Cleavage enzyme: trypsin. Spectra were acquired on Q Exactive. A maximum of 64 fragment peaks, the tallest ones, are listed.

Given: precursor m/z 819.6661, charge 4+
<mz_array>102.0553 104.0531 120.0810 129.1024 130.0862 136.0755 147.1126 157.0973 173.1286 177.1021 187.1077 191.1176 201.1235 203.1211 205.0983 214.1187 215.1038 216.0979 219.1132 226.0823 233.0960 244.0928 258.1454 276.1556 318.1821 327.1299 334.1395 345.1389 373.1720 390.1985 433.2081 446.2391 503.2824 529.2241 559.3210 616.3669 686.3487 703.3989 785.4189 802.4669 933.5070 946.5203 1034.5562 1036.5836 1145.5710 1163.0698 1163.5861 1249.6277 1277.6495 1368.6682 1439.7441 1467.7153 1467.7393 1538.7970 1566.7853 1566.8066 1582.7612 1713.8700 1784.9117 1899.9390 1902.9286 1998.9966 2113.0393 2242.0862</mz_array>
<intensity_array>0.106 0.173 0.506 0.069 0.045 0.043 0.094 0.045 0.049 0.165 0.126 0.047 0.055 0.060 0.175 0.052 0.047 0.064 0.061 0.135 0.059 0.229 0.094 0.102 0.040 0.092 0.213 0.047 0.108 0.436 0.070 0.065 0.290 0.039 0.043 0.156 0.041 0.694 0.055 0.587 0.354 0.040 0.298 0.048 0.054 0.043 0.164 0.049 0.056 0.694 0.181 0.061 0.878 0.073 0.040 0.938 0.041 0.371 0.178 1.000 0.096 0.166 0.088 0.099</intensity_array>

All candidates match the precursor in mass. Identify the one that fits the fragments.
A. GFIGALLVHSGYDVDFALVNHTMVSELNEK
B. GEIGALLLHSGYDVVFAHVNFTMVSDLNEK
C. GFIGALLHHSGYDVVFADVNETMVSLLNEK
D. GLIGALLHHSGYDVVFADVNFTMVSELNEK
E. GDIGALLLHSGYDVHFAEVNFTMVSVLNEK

C fits best.

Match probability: 99%
Interpreted peaks:
- b(18), 1899.94
- b(15), 1566.81
- b(14), 1467.74
- y(6), 703.40
- b(13), 1368.67
- y(7), 802.47
- immonium F, 120.08
- y(3), 390.20
- b(16), 1713.87
- y(8), 933.51
- y(9), 1034.56
- y(4), 503.28
- int. NE, 244.09
- int. FAD, 334.14
- a(14), 1439.74
- b(17), 1784.91
- b(2), 205.10
- immonium M, 104.05
- b(19), 1999.00
- a(2), 177.10
- y(5), 616.37
- int. NE-H2O, 226.08
- int. VS, 187.11
- y(3)-NH3, 373.17
- immonium E, 102.06
- y(2), 276.16
- b(21), 2242.09
- y(1), 147.11
- y(2)-H2O, 258.15
- int. NET-H2O, 327.13
- b(20), 2113.04
- int. VFAD, 433.21
- y(1)-H2O, 129.10
- b(5), 446.24
- int. NE-CO, 216.10
- int. FA, 219.11
- int. TM, 233.10
- y(11), 1277.65
- int. SL, 201.12
- int. VN, 214.12
- int. SL-CO, 173.13
- int. NET, 345.14
- int. DV, 215.10
- int. FA-CO, 191.12
- y(1)-NH3, 130.09
- b(22)-H2O++, 1163.07
- immonium Y, 136.08
- b(6), 559.32
- b(3), 318.18
- b(9), 946.52